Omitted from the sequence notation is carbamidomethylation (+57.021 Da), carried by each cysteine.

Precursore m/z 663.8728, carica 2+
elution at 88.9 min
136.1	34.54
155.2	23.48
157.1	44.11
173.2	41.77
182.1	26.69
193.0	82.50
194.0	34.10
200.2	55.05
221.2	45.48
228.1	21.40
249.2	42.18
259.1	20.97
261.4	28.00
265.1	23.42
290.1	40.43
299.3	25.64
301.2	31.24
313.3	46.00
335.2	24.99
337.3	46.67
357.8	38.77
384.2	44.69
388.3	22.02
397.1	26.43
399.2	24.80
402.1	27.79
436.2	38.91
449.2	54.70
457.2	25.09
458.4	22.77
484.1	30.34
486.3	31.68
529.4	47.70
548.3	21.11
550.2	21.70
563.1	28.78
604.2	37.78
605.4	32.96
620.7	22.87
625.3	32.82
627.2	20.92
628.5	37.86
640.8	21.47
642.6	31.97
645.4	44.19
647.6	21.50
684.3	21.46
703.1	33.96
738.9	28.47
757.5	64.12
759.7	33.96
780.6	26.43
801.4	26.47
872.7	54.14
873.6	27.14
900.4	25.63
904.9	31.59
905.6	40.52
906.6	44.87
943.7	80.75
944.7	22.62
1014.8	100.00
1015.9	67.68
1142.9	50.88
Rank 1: ALQAADDLAALVR
Confidence: confident, 99%
Next best: none in contention
Chemical formula: C57H99N17O19 | Theoretical neutral mass: 1325.7303 Da | Error: +0.6 ppm | Bond coverage: 8 of 12 | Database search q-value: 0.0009 | Protein: Dihydroorotate dehydrogenase (quinone) (pyrD, Q9RX14) | Species: Deinococcus radiodurans | Precursor neutral mass: 1325.731 Da | Residues whose order the peaks leave open: A9-R13
Fragment matches:
m/z 157.1: a(2)+ or y(1)-H2O+
m/z 313.3: b(3)+
m/z 384.2: b(4)+
m/z 529.4: y(5)+
m/z 563.1: y(11)-H2O++
m/z 628.5: y(12)++
m/z 642.6: y(6)+
m/z 757.5: y(7)+
m/z 780.6: b(8)-H2O+
m/z 872.7: y(8)+
m/z 873.6: y(8)+ iso1
m/z 943.7: y(9)+
m/z 944.7: y(9)+ iso1
m/z 1014.8: y(10)+
m/z 1015.9: y(10)+ iso1
m/z 1142.9: y(11)+

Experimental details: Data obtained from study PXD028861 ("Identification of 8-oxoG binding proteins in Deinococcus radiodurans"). The origin of the sample is Deinococcus radiodurans R1 = ATCC 13939 = DSM 20539. Experimental condition: strain: R1 (ATCC 13939); material: whole-cell lysate; genotype: wild type; treatment: 8-oxoG-modified RNA bait; medium: TGY; time: harvested at OD600 0.8; extract: RNA affinity pull-down eluate. Protein cleavage by trypsin. Which fragmentation method? HCD. Fragment tolerance: 0.5 m/z.